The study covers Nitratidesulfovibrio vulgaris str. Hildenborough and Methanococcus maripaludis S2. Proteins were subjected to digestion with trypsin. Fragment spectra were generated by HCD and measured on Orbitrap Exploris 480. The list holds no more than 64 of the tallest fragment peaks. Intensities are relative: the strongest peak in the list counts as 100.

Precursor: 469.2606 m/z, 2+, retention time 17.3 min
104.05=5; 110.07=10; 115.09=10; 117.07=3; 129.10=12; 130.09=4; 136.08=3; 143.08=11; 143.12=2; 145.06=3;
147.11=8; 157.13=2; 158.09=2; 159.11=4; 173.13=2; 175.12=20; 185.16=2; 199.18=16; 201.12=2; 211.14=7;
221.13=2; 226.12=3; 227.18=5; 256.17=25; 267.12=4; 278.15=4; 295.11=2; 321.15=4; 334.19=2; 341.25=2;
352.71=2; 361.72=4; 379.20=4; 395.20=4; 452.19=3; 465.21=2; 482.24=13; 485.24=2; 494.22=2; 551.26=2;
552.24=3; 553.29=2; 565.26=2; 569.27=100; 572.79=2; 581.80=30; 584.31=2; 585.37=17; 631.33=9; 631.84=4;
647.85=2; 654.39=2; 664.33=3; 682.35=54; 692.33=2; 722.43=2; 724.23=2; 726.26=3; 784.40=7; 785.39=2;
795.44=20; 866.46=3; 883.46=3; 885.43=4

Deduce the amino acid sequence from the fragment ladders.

The precursor at m/z 469.2606, charge 2+, has a neutral mass of 936.507 Da.

The y ions, taken from the C-terminus, build up from water plus a proton (19.018):
y1 175.12: +156.10 = R
y3 395.20: +220.08 = a gap that could be G + Y
y4 482.24: +87.04 = S
y5 569.27: +87.03 = S
y6 682.35: +113.08 = L/I
y7 795.44: +113.09 = L/I
The last y ion falls 142.07 short of MH+, which corresponds to tentatively A + A

b-ion ladder, read starting at the N-terminus, from a single proton (1.007):
b2 143.08: +142.07 = tentatively A + A
b3 256.17: +113.09 = L/I

These steps get as far as <142.07>LLSS<220.08>R, leaving the gaps open. L stands for leucine or isoleucine, which have the same mass.

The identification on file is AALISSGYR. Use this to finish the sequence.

142.07 = AA (calculated 142.074)
220.08 = GY (calculated 220.085)
Its calculated mass is 936.503 Da, and the precursor gives 936.507.

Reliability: 0.99
Fragment ions:
- a2, 115.09
- int(SG-CO), 117.07
- immonium Y, 136.08
- b2, 143.08
- int(SG), 145.06
- y1-NH3, 158.09
- int(IS-CO), 173.13
- y1, 175.12
- int(LI-CO), 199.18
- int(IS), 201.12
- int(LI), 227.18
- b3, 256.17
- y2-NH3, 321.15
- y3, 395.20
- y4-NH3, 465.21
- y4, 482.24
- y5-H2O, 551.26
- y5-NH3, 552.24
- y5, 569.27
- y6, 682.35
- y7, 795.44